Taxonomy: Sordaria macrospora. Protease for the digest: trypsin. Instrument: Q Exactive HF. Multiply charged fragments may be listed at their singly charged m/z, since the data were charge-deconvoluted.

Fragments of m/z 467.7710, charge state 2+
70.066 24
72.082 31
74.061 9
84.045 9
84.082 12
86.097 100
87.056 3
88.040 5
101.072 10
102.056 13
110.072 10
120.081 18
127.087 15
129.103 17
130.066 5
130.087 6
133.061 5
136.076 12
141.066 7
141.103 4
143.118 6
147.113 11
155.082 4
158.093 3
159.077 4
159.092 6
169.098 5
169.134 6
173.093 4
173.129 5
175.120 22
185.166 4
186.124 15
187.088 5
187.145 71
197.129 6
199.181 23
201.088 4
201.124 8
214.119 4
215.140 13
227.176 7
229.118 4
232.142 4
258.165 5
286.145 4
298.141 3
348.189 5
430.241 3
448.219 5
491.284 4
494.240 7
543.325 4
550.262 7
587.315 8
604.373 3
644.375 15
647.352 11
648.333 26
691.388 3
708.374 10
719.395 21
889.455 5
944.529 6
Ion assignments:
175.120 y1 +R
494.240 y4 +M(ox)AT
708.374 y6 +TI
227.176 b2 +LL
158.093 y1-NH3
430.241 y4-CH4SO
543.325 y5-CH4SO
644.375 y6-CH4SO
199.181 a2
74.061 imm. T
86.097 imm. L/I
Suggested sequence: LLTIM(ox)ATR
P(correct): 50%
Close rivals: TIDLSVSAK selected as M+1 - 20%; none of these - 30%